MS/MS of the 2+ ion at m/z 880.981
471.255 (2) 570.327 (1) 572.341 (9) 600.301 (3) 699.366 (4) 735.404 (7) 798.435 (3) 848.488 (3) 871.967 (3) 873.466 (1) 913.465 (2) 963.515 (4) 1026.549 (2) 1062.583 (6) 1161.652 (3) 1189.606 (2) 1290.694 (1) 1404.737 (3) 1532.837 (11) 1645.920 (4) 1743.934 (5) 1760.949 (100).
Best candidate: DIKNEVVDIYPTQVK 99%
Modifications: none | Molecular formula: C79H129N19O26 | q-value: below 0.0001 | Organism: Chryseobacterium nematophagum
Ion assignments: 471.255 = b4 | 572.341 = y5 | 600.301 = b5 | 699.366 = b6 | 735.404 = y6 | 798.435 = b7 | 848.488 = y7 | 871.967 = precursor-H2O²⁺ | 913.465 = b8 | 963.515 = y8 | 1026.549 = b9 | 1062.583 = y9 | 1161.652 = y10 | 1189.606 = b10 | 1290.694 = y11 | 1404.737 = y12 | 1532.837 = y13 | 1645.920 = y14 | 1760.949 = precursor

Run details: The sample comes from Chryseobacterium nematophagum. Conditions of this sample: material: culture supernatant (secreted proteins); genotype: wild type; time: overnight culture; extract: TCA precipitation. Digestion enzyme: trypsin. The peptides were measured on timsTOF HT.